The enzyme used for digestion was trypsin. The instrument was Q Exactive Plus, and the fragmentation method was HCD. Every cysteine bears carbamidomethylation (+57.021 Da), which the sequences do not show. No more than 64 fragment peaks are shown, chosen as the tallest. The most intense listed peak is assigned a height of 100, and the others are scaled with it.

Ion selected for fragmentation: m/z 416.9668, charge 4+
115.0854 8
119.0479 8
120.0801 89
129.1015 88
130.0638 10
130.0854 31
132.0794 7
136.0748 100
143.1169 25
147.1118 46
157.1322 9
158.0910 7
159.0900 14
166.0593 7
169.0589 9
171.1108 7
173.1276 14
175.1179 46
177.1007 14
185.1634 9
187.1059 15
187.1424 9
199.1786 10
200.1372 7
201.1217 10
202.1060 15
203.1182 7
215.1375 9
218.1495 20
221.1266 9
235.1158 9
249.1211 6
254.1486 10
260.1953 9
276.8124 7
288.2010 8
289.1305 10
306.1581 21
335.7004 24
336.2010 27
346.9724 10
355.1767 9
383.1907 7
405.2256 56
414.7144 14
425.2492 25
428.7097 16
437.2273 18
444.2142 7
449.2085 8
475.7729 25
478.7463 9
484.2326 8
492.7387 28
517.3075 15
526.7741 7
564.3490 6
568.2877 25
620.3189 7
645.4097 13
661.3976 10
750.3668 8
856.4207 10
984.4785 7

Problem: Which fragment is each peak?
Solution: y_1 at 175.1179, y_2 at 306.1581, y_3 at 405.2256, y_3++ at 203.1182, y_4 at 568.2877, y_7++ at 478.7463, b_2 at 235.1158, b_6++ at 355.1767, b_7 at 856.4207, b_7++ at 428.7097, b_8 at 984.4785, b_8++ at 492.7387, y_1-NH3 at 158.0910, y_2-NH3 at 289.1305, b_8-NH3++ at 484.2326, imm. F at 120.0801, imm. Y at 136.0748

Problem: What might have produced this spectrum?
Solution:
1. PHGRNFFQLYVMR (99%)

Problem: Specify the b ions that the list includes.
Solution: b2, b6, b7 and b8.